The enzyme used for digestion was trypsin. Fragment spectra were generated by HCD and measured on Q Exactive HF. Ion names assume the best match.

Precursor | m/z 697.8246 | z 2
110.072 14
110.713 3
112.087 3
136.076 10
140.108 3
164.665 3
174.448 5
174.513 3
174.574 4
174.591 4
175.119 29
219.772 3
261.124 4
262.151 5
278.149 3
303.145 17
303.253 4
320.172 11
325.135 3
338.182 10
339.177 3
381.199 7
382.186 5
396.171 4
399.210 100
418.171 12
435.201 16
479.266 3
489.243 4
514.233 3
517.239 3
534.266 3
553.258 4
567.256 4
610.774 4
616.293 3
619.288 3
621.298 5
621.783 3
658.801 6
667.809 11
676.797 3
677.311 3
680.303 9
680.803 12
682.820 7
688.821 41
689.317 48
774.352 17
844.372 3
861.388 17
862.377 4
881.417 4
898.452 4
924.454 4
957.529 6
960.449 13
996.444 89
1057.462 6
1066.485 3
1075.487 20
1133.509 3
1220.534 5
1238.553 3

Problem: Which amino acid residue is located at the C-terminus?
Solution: The residue is arginine (R).

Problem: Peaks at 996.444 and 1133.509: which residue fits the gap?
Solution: With a residue mass of 137.059, histidine (H) matches the gap of 137.065.

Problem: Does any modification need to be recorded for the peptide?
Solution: Negative.

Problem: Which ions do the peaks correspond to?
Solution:
175.119 y1
262.151 y2
399.210 y3
514.233 y4
677.311 y5
774.352 y6
861.388 y7
960.449 y8
1075.487 y9
616.293 y10++
320.172 b2
435.201 b3
534.266 b4
621.298 b5
881.417 b7
996.444 b8
1133.509 b9
567.256 b9++
1220.534 b10
610.774 b10++
381.199 y3-H2O
382.186 y3-NH3
844.372 y7-NH3
1057.462 y9-H2O
303.145 b2-NH3
418.171 b3-NH3
517.239 b4-NH3
688.821 precursor-H2O++
689.317 precursor-NH3++
261.124 int. PY
110.072 imm(H)
112.087 imm(R-NH3)
136.076 imm(Y)

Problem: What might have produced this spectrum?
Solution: YRDVSPYDHSR - 99%